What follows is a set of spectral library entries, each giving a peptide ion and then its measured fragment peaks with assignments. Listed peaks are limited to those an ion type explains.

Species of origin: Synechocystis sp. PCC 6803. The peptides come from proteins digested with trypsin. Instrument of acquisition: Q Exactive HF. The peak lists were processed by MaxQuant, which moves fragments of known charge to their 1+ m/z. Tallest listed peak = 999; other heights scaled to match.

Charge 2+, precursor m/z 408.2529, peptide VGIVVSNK
129.102 403 a2
130.086 69 y1-NH3
143.118 87 internal-GI-CO
147.113 133 y1
157.097 264 b2
171.113 73 internal-GI
171.149 46 internal-VV-CO
185.165 209 internal-IV-CO
199.144 73 internal-VV
213.160 104 internal-IV
244.129 43 y2-NH3
261.155 230 y2
270.181 434 b3
330.177 43 y3-H2O
331.161 55 y3-NH3
341.254 63 a4
348.187 611 y3
369.250 88 b4
429.245 39 y4-H2O
447.256 822 y4
546.324 880 y5
659.408 198 y6
716.429 999 y7
Confidence: very strong, 99%

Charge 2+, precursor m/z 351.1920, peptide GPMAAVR
104.053 166 immonium M
127.087 824 a2
155.081 606 b2
175.119 215 y1
201.105 66 internal-PM-CO
229.100 30 internal-PM
257.160 46 y2-NH3
268.111 43 b3-H2O
274.121 32 internal-MAA
274.187 81 y2
286.122 46 b3
328.198 29 y3-NH3
345.224 204 y3
416.261 787 y4
547.301 999 y5
644.354 91 y6
Confidence: very strong, 99%